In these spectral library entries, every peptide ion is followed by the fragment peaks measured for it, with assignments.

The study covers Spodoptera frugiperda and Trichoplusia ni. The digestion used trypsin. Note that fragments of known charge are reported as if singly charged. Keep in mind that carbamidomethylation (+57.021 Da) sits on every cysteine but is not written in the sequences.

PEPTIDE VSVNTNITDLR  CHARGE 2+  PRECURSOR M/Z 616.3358
110.072;13, 120.081;5, 129.102;6, 136.076;36,
141.102;4, 147.113;5, 157.097;3, 158.092;5 y1-NH3,
159.113;42 a2, 169.097;13 b2-H2O, 175.119;24 y1, 185.056;4,
185.092;3, 185.165;3, 186.124;5 int. VN-CO, 187.108;34 b2,
187.143;3 int. IT-CO, 192.102;7, 197.092;3, 198.087;5 int. NT-H2O,
214.119;10 int. VN, 215.139;3 int. IT, 216.098;18 int. NT, 230.078;4,
237.123;6, 244.166;6, 247.108;7, 251.104;4,
265.118;4, 268.165;13 b3-H2O, 271.176;4 y2-NH3, 288.203;100 y2,
301.150;5 int. SVN, 315.167;3 int. VNT, 356.173;4, 360.187;5,
398.212;5, 403.232;7 y3, 439.222;3, 464.747;3 y8-H2O²⁺,
504.278;19 y4, 567.279;3, 585.288;6, 620.329;4,
654.308;4, 714.380;4 y6-NH3, 726.389;4, 731.405;22 y6,
753.379;6, 782.409;5, 795.425;5, 806.415;4,
810.402;3, 832.452;28 y7, 852.444;3, 889.451;4,
928.486;5 y8-H2O, 929.473;20 y8-NH3, 946.495;44 y8, 1023.559;3,
1028.542;4 y9-NH3, 1045.564;13 y9, 1115.578;4 y10-NH3, 1132.596;12 y10
ID confidence: 0.99

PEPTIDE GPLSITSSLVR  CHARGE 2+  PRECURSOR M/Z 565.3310
110.072;19, 120.081;23, 127.087;74 a2, 129.102;16,
130.086;11, 136.076;15, 143.118;4, 147.113;15,
155.081;100 b2, 158.092;6 y1-NH3, 173.128;32 int. LS-CO, 175.119;39 y1,
183.113;6 int. LS-H2O, 183.149;16 int. PL-CO, 199.071;4, 199.180;9,
201.123;94 int. LS, 211.144;10 int. PL, 215.139;5 int. IT, 217.081;5,
223.108;7, 224.102;6, 227.175;7, 229.118;20,
240.170;9 a3, 242.113;5, 250.153;9 b3-H2O, 255.145;9,
257.162;6 y2-NH3, 260.197;6, 261.090;6, 268.165;12 b3,
312.165;5, 314.207;9 int. LSI, 320.160;10, 327.202;5 a4,
329.193;9, 337.187;15 b4-H2O, 355.198;9 b4, 358.161;6,
371.193;5, 423.261;6, 424.151;5, 442.278;10,
474.304;6 y4, 521.289;6, 546.268;6, 552.300;6,
558.299;23, 561.335;20 y5, 571.315;5, 618.356;4,
658.351;25, 662.383;78 y6, 683.343;8, 705.367;13,
771.436;18, 775.470;41 y7, 818.456;10, 844.484;9 y8-H2O,
862.498;100 y8, 900.478;24, 931.536;12, 975.583;33 y9
ID confidence: 0.99